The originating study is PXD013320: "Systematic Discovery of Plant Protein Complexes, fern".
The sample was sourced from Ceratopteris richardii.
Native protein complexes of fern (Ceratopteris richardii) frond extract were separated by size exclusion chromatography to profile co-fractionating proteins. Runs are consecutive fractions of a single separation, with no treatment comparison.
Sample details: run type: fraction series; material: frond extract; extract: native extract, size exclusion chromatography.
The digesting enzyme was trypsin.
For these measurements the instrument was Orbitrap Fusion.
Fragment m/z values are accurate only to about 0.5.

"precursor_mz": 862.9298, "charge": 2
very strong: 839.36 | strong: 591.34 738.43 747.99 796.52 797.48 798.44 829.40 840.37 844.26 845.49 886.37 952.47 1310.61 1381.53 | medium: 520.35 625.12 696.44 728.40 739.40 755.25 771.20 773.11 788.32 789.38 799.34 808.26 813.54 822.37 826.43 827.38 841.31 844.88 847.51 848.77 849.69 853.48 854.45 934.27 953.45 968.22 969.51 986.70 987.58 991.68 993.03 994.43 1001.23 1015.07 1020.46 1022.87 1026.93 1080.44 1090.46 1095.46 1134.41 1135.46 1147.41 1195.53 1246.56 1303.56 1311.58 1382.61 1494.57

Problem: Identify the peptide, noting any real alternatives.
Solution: VMLADDQITFANSATK
Confidence: 0.99

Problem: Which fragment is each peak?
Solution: 520.35 -> y5, 591.34 -> y6, 738.43 -> y7, 739.40 -> y7 iso1, 747.99 -> y14(2+), 755.25 -> b7-H2O, 773.11 -> b7, 813.54 -> y15(2+), 822.37 -> y8-NH3, 839.36 -> y8, 840.37 -> y8 iso1, 886.37 -> b8, 952.47 -> y9, 953.45 -> y9 iso1, 969.51 -> b9-H2O, 1080.44 -> y10, 1134.41 -> b10, 1195.53 -> y11, 1310.61 -> y12, 1311.58 -> y12 iso1, 1381.53 -> y13, 1382.61 -> y13 iso1, 1494.57 -> y14

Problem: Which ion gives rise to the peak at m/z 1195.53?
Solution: For m/z 1195.53, the assignment is y11: the last 11 residues (DQITFANSATK), charge 1+.

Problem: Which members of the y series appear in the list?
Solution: y5, y6, y7, y8, y9, y10, y11, y12, y13, y14 and y15.